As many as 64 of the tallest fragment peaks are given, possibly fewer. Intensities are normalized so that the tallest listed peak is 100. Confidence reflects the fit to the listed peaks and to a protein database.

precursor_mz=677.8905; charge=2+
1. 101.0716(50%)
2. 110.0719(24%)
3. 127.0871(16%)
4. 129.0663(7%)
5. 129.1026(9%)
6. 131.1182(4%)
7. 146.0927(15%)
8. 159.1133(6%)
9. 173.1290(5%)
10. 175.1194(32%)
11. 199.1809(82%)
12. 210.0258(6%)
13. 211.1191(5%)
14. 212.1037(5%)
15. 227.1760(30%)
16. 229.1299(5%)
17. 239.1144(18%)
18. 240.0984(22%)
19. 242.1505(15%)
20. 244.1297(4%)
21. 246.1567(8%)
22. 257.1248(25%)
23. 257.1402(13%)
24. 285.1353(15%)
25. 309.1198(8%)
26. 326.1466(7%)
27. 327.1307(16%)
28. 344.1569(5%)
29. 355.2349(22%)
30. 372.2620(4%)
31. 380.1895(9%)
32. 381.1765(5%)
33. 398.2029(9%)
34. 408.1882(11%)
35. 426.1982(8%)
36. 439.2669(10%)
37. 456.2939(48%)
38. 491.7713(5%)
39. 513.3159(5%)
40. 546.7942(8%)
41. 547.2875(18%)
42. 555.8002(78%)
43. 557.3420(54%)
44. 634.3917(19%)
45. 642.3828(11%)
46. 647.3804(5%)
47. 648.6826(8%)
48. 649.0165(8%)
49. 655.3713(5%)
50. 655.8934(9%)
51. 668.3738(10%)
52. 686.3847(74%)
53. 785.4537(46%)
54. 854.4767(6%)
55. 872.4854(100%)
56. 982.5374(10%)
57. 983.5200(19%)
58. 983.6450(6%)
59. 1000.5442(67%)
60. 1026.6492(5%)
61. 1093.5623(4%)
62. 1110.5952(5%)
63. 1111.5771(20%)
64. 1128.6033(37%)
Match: LIQQSVETPIAR
Probability: 0.99
PTMs: none
Molecular formula: C59H103N17O19
Explained intensity: 71%
Cleavages seen: 9 of 11
From protein: Chaperone protein ClpB (clpB, A0A0S4KRL9)
Position in protein: 823-834
Species: Candidatus Nitrospira
Precursor neutral mass: 1353.766 Da
Stretches of unproven order: P9-I10
Annotated peaks:
872.4854: y8
199.1809: a2
555.8002: y10-H2O²⁺
686.3847: y6
1000.5442: y9
557.3420: y5
101.0716: imm(Q)
456.2939: y4
785.4537: y7
1128.6033: y10
175.1194: y1
227.1760: b2
257.1248: int. QQ
355.2349: b3
1111.5771: y10-NH3
983.5200: y9-NH3
242.1505: int. IQ
982.5374: y9-H2O
439.2669: y4-NH3
668.3738: y6-H2O
246.1567: y2
326.1466: int. QQS-H2O
854.4767: y8-H2O
491.7713: y9-H2O²⁺
344.1569: int. QQS
1110.5952: y10-H2O
229.1299: y2-NH3

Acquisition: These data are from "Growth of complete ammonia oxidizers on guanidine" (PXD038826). Organism(s): Candidatus Nitrospira inopinata. The protease here was trypsin. The measurements used Q Exactive HF as the mass spectrometer and HCD for fragmentation.